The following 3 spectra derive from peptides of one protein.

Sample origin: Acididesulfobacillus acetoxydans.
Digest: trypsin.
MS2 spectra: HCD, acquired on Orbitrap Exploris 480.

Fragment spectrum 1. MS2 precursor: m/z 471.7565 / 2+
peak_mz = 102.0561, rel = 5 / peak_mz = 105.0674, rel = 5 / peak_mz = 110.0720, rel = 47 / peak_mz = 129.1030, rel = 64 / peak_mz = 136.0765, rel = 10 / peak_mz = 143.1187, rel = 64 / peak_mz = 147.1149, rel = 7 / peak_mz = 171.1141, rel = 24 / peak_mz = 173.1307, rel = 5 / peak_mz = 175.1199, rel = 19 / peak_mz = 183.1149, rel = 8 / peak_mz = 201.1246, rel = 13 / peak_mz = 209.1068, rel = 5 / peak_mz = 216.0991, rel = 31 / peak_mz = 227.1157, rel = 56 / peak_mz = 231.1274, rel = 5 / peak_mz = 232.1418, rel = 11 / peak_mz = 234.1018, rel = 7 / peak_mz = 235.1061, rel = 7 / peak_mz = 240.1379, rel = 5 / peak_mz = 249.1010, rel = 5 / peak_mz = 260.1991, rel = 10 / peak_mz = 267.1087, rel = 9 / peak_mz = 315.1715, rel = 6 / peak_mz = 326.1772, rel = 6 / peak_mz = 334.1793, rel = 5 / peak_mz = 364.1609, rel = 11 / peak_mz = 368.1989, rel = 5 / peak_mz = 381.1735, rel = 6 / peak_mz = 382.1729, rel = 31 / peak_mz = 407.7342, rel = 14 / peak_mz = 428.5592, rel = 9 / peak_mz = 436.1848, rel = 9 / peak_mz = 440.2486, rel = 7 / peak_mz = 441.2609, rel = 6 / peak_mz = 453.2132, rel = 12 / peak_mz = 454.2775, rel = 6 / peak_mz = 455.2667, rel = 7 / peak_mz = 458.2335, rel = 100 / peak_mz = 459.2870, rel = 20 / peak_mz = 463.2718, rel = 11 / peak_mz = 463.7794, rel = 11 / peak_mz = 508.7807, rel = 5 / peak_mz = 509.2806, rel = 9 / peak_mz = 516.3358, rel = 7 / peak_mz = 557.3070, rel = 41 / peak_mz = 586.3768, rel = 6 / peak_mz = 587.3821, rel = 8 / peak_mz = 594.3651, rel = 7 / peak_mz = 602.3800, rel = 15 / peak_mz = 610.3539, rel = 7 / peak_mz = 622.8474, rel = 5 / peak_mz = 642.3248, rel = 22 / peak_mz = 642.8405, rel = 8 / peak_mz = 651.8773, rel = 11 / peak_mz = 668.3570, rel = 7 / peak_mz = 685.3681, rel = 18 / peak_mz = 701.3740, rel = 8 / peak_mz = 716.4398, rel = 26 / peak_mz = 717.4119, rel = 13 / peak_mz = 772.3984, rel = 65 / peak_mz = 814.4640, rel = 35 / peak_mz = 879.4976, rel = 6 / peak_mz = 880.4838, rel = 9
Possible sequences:
* GISQVPEGR: 99%
Fragment annotation: 458.23 [y_4] | 772.40 [y_7] | 143.12 [a_2] | 557.31 [y_5] | 171.11 [b_2] | 175.12 [y_1] | 685.37 [y_6] | 232.14 [y_2] | 240.14 [b_3-H2O] | 102.06 [imm E] | 368.20 [b_4-H2O] | 334.18 [y_6-H2O^2]

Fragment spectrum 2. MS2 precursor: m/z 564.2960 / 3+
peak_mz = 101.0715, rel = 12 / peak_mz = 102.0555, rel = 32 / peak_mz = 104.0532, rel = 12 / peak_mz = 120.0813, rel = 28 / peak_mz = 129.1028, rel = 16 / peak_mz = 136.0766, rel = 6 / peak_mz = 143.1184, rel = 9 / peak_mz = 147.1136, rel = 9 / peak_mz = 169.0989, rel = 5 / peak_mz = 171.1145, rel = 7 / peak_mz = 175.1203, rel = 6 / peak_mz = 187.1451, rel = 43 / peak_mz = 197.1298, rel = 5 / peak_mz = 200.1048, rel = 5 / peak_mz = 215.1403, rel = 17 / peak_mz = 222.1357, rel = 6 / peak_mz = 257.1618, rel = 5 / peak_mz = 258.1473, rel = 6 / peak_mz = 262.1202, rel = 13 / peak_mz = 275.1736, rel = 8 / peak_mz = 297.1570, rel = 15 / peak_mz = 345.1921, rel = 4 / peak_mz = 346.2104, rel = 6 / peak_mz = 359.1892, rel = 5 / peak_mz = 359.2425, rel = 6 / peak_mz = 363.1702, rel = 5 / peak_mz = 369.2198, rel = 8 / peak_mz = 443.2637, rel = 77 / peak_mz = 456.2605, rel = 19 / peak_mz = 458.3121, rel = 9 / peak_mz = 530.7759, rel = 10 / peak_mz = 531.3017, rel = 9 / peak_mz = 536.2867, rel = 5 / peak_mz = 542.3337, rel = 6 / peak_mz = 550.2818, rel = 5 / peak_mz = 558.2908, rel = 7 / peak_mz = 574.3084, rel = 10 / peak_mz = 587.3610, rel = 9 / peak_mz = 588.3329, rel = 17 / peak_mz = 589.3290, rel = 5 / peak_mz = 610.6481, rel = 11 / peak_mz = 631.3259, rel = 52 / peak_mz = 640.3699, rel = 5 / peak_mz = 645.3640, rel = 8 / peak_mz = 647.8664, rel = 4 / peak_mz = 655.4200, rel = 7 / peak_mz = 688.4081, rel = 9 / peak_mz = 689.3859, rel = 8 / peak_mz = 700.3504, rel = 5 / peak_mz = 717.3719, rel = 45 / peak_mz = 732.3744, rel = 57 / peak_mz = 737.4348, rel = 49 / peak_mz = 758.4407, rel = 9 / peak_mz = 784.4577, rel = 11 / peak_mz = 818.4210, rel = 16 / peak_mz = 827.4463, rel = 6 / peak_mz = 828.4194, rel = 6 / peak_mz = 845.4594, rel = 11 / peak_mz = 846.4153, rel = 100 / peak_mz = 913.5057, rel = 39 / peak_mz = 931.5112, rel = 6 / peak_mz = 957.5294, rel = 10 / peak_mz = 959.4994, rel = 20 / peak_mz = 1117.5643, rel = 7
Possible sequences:
* IRFNGEELTGMPAQK: 99%
Fragment annotation: 846.42 [b_7] | 443.26 [y_4] | 732.37 [y_7] | 631.33 [y_6] | 717.37 [b_6] | 102.06 [imm E] | 120.08 [imm F] | 959.50 [b_8] | 588.33 [b_5] | 818.42 [a_7] | 129.10 [y_1-H2O] | 297.16 [internal-PAQ] | 262.12 [internal-FN] | 101.07 [imm Q] | 104.05 [imm M] | 845.46 [y_8] | 530.78 [b_9^2] | 574.31 [y_5] | 531.30 [b_4] | 147.11 [y_1] | 275.17 [y_2] | 558.29 [p-H2O^3] | 1117.56 [b_10] | 222.14 [y_4^2] | 827.45 [y_8-H2O] | 258.15 [y_2-NH3] | 346.21 [y_3] | 931.51 [a_8] | 169.10 [internal-PA] | 700.35 [b_6-NH3] | 359.19 [b_6^2] | 200.10 [internal-AQ] | 257.16 [y_2-H2O] | 550.28 [b_10-H2O^2]
Apparently also in the isolation window: TIEEIVAAGPK, charge 2, m/z 564.32; its peaks: 215.14 [b_2] | 542.33 [y_6] | 655.42 [y_7] | 784.46 [y_8] | 913.51 [y_9]

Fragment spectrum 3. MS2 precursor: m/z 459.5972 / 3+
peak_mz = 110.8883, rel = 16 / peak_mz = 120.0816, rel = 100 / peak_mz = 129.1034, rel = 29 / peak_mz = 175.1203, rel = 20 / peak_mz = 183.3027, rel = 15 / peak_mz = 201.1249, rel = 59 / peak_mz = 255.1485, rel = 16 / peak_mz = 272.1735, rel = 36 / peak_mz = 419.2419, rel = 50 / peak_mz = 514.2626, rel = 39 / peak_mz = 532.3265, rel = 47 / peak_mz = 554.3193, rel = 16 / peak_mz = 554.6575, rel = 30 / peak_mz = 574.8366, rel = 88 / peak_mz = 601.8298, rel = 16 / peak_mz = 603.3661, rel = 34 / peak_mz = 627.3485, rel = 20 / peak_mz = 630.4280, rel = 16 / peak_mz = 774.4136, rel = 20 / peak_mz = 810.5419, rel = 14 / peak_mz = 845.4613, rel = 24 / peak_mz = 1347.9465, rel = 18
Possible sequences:
* DLERIFAIFPR: 99%
Fragment annotation: 120.08 [imm F] | 574.84 [y_9^2] | 201.12 [a_2] | 419.24 [y_3] | 532.33 [y_4] | 514.26 [b_4] | 272.17 [y_2] | 603.37 [y_5] | 845.46 [b_7] | 175.12 [y_1] | 774.41 [b_6] | 627.35 [b_5] | 255.15 [y_2-NH3] | 601.83 [b_10^2]

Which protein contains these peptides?
ABC transporter (DEACI_0431, A0A8S0WE29).

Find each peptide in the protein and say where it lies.
IRFNGEELTGMPAQK (58-72), GISQVPEGR (77-85), DLERIFAIFPR (113-123).

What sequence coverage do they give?
Coverage: 35 of 234 residues, 15%.